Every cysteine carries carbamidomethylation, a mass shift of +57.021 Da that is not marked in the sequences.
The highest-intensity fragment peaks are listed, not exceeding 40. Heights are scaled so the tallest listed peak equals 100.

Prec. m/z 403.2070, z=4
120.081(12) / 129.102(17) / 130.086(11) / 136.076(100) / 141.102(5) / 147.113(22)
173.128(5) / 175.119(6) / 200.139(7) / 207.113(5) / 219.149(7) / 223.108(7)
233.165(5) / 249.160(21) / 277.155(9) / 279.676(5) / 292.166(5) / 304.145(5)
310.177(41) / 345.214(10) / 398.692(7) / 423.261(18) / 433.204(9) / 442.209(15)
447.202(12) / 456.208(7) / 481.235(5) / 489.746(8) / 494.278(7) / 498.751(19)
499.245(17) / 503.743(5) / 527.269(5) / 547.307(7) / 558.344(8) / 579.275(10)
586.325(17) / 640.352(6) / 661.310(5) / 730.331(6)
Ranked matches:
- CRKESYSIYIYK | firm
Modified residues: only the fixed ones; Formula: C73H112N18O21S; Precursor mass error: +1.2 ppm; Share of listed intensity explained: 58%; Protein: Histone H2B type 1-A (H2bc1, P70696); Position in protein: 34-45; Organism: Mus musculus; Precursor neutral mass: 1608.799 Da; Order not shown by the fragments: C1-S5, Y6-S7
Peak assignments:
147.113 y1
310.177 y2
423.261 y3
586.325 y4
661.310 b5
456.208 b7++
129.102 y1-H2O
130.086 y1-NH3
292.166 y2-H2O
447.202 b7-H2O++
503.743 b8-H2O++
249.160 internal-IY-CO
277.155 internal-IY
136.076 imm. Y

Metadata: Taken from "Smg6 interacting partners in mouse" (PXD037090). Sample species: Mus musculus. Digestion: trypsin. How were the spectra acquired? On LTQ Orbitrap Elite, using HCD.